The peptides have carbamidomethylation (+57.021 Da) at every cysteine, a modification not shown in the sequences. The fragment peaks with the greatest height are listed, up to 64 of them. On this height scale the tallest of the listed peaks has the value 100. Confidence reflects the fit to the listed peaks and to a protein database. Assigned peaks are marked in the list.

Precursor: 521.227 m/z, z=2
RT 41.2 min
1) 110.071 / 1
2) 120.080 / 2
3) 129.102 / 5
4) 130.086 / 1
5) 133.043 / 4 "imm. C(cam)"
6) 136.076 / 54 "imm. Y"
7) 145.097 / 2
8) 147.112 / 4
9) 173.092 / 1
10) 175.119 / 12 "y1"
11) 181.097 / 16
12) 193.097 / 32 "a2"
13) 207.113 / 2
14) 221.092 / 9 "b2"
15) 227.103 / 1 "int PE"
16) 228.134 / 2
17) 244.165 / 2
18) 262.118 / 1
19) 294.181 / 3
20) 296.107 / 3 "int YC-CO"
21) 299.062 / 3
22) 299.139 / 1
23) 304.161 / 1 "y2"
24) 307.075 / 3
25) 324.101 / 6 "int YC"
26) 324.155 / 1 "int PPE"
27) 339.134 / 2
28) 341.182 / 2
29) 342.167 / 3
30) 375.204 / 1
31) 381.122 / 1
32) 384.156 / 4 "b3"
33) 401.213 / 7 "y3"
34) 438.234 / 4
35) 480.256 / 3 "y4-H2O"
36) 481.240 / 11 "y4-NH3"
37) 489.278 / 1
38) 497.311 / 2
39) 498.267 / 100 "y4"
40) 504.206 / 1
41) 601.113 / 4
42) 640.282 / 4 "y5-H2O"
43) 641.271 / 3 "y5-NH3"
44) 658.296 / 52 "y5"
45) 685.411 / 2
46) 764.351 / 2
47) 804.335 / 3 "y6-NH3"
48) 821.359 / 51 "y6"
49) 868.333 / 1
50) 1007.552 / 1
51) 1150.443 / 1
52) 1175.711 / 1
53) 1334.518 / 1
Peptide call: GYYCPPER, probability 99%
Mods: only the fixed ones
Elemental formula: C46H64N12O14S
Monoisotopic mass: 1040.4386 Da
Intensity explained: 82%
Backbone bonds with an ion: 6 of 7
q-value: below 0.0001
Stretches of unproven order: G1-Y2

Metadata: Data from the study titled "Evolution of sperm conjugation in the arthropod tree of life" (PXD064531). Conditions of this sample: organism: Cuerna striata; material: spermatostyles (pooled from several males); extract: SDS-PAGE gel slice, in-gel tryptic digest; fraction: gel slice 2. The digesting enzyme was trypsin. The peptides were measured on Orbitrap Fusion Lumos.